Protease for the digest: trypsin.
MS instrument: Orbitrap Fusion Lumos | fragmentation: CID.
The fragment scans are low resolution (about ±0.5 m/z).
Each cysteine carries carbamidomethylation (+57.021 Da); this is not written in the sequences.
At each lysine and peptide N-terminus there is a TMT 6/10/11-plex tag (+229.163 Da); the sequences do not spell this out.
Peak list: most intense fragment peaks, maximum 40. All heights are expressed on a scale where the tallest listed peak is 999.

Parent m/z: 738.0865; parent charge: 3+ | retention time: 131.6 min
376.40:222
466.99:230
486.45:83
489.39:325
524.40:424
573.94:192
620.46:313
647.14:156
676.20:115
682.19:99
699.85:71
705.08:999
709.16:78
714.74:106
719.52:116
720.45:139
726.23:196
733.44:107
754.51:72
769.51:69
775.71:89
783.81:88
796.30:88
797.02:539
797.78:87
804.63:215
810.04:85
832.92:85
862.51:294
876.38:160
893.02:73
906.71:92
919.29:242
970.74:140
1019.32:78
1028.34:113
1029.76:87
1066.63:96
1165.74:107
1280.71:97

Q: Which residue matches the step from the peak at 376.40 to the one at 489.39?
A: With a residue mass of 113.08, leucine or isoleucine (L/I) matches the gap of 112.99.

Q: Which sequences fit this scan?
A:
* KETDDVFDALMLK (prob. 99%)

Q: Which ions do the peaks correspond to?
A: {"y1": 376.40, "b4++": 466.99, "y2": 489.39, "b5++": 524.40, "b6++": 573.94, "y3": 620.46, "b8++": 705.08, "y4": 733.44, "b10++": 797.02, "y5": 804.63, "b11++": 862.51, "b12++": 919.29, "y7": 1066.63, "y8": 1165.74, "y9": 1280.71}

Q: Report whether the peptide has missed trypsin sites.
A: 1: after K1.

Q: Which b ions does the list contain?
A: b4, b5, b6, b8, b10, b11 and b12.

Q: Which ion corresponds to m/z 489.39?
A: The ion y2 accounts for m/z 489.39: the last 2 residues (LK), charge 1+.